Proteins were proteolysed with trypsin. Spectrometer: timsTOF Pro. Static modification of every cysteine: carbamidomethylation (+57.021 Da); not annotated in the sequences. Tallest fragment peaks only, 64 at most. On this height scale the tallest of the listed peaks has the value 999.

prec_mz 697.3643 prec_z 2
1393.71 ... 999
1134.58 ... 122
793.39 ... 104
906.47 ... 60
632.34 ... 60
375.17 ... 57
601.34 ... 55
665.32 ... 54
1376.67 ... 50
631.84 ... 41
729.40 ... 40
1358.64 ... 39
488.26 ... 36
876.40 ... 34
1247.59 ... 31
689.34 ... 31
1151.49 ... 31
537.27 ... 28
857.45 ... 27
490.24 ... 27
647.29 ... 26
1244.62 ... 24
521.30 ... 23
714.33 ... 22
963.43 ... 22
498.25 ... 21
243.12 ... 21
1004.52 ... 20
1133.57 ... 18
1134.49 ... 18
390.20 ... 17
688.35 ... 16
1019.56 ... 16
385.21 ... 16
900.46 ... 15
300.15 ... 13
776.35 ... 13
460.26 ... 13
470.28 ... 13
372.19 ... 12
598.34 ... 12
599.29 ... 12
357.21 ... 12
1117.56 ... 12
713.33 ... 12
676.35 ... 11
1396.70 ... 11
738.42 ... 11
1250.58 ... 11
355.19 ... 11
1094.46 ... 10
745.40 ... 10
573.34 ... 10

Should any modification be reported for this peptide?
Modifications to report: none.

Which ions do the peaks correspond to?
372.19 y3-H2O, 375.17 b3, 390.20 y3, 460.26 a4, 488.26 b4, 537.27 y4, 573.34 a5, 601.34 b5, 631.84 y10^2, 632.34 y10^2+i, 665.32 y5, 688.35 parent-H2O^2, 729.40 b6, 776.35 y6-NH3, 793.39 y6, 857.45 b7, 906.47 y7, 1004.52 b8, 1019.56 y8, 1117.56 y9-NH3, 1133.57 b9, 1134.58 y9, 1247.59 b10, 1393.71 parent

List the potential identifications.
* MKDLLQQFENK, very strong, 99%
Further peaks fit a co-eluting peptide: LEGMSYSQFM[Oxidation]GK (2+), giving 300.15 b3, 876.40 y7, 1094.46 y9, 1151.49 y10